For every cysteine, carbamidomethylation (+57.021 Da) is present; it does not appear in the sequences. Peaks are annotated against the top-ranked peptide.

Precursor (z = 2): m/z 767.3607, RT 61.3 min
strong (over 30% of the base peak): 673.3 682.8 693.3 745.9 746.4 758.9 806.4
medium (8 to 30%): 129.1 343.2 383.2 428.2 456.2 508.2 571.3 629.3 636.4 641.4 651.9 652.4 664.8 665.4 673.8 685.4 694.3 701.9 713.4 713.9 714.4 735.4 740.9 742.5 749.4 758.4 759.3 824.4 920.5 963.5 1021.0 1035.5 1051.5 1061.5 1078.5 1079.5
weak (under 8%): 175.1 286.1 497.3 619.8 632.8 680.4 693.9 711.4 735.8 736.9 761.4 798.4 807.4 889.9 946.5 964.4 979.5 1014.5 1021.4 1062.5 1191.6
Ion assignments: 175.1 is y1+, 508.2 is y4+, 636.4 is y6+, 693.3 is y7+, 806.4 is y8+, 963.5 is y9+, 1078.5 is y10+, 1191.6 is y11+, 673.3 is y13++, 701.9 is y14++, 343.2 is b4+, 456.2 is b5+, 571.3 is b6+, 680.4 is b14++, 946.5 is y9-NH3+, 1061.5 is y10-NH3+, 711.4 is b7-NH3+, 824.4 is b8-NH3+, 428.2 is a5+, 758.4 is prec-H2O++, 807.4 is y8+ 13C, 964.4 is y9+ 13C, 1062.5 is y10-NH3+ 13C, 1079.5 is y10+ 13C
Best hit: MGPGIDR(cit)LGGAGM(ox)ER
Certainty: highly likely
Molecular formula: C61H104N20O22S2
Precursor mass error: -0.5 ppm
Explained intensity: 39%
Bond coverage: 10 of 14
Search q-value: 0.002
From protein: Heterogeneous nuclear ribonucleoprotein M (HNRNPM, P52272)
Position in protein: 404-418
Species: Homo sapiens

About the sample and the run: Taxonomy: Homo sapiens. Protease: trypsin. Spectra were recorded on Orbitrap Fusion Lumos using HCD fragmentation. Fragment tolerance: 0.5 m/z.